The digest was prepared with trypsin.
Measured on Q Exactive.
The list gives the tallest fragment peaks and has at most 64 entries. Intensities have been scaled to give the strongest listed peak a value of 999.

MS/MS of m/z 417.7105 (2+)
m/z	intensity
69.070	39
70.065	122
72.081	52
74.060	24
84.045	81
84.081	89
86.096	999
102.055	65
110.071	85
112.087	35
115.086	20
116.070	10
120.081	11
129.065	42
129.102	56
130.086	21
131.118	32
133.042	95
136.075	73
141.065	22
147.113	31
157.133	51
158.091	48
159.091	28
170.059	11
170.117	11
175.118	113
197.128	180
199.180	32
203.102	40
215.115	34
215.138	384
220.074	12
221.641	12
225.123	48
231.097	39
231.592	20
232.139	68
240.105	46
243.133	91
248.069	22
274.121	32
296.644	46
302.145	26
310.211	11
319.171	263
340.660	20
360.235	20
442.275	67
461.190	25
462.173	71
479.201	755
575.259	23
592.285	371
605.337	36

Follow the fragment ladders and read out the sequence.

Taking the precursor at m/z 417.7105 with its charge of 2+, we get a neutral mass of 833.406 Da.

Start at 19.018 (water plus a proton) and follow the y series from the C-terminus:
y1 175.118: +156.100 = R
y2 232.139: +57.021 = G
y3 319.171: +87.032 = S
y4 479.201: +160.030 = C(+57.02)
y5 592.285: +113.084 = L/I
Delta (MH+ - last y): 242.13 = perhaps E + L/I, or K + N (order unknown)

So far the sequence reads <242.13>LC(cam)SGR, with masses in place of the unread parts. Read L as L or I.

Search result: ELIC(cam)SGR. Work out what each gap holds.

EL accounts for the 242.13 gap (calc. 242.127).
Peptide mass: 833.407 Da (calculated).

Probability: 99%
Ion assignments:
84.045	imm E-H2O
86.096	imm L/I
102.055	a1
112.087	imm R-NH3
133.042	imm C(cam)
158.091	y1-NH3
175.118	y1
215.115	y2-NH3
215.138	a2
220.074	int. C(cam)S-CO
225.123	b2-H2O
231.097	y4-H2O++
231.592	y4-NH3++
232.139	y2
240.105	y4++
243.133	b2
248.069	int. C(cam)S
274.121	int. IC(cam)
296.644	y5++
302.145	y3-NH3
319.171	y3
461.190	y4-H2O
462.173	y4-NH3
479.201	y4
575.259	y5-NH3
592.285	y5